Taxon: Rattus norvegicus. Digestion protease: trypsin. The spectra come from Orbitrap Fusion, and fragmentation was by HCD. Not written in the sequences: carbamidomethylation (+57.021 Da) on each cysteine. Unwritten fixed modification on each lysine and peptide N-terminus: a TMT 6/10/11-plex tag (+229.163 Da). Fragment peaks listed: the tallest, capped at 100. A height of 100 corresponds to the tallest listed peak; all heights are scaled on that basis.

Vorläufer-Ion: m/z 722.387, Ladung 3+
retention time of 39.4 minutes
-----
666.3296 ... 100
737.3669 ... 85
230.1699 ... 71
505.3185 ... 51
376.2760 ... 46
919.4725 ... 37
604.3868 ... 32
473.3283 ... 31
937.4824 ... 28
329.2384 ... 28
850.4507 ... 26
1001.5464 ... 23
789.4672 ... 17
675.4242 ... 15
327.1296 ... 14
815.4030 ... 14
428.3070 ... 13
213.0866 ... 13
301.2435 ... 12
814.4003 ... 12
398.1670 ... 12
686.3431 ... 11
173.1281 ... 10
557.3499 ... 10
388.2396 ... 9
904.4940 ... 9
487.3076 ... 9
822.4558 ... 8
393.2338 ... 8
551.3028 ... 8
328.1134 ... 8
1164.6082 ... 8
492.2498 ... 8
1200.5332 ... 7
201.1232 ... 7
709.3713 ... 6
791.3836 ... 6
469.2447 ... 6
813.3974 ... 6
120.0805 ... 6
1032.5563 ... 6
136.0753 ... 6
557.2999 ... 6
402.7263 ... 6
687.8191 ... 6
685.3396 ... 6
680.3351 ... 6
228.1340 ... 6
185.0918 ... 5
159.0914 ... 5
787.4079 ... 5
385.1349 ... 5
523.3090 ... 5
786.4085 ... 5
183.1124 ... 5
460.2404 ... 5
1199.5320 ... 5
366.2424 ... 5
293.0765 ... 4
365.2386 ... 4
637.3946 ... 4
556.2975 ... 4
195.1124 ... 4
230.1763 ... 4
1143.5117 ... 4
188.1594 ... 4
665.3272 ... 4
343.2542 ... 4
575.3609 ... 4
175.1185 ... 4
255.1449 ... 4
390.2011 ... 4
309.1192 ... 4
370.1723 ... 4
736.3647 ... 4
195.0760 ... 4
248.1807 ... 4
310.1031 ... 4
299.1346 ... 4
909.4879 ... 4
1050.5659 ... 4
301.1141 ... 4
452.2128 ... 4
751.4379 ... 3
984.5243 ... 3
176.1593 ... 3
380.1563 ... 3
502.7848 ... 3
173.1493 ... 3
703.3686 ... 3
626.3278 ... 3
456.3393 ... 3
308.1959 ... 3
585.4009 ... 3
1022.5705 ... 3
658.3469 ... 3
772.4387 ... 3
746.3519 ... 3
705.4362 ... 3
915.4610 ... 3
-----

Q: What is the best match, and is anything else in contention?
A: GTYDAISLNPDNAVEK
Probability: 99%

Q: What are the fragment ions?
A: 136.0753 is Y immonium, 173.1281 is int IS-CO, 183.1124 is int IS-H2O, 185.0918 is int PD-CO, 201.1232 is int IS, 213.0866 is int PD, 228.1340 is int LN, 230.1699 is cleaved tag, 301.1141 is int DNA, 327.1296 is int NPD, 376.2760 is y1, 388.2396 is b2, 398.1670 is int PDNA, 487.3076 is y2-H2O, 505.3185 is y2, 523.3090 is a3, 551.3028 is b3, 604.3868 is y3, 666.3296 is b4, 675.4242 is y4, 709.3713 is a5, 737.3669 is b5, 772.4387 is y5-NH3, 789.4672 is y5, 822.4558 is a6, 850.4507 is b6, 904.4940 is y6, 909.4879 is a7, 919.4725 is b7-H2O, 937.4824 is b7, 984.5243 is y7-NH3, 1001.5464 is y7, 1022.5705 is a8, 1032.5563 is b8-H2O, 1050.5659 is b8, 1164.6082 is b9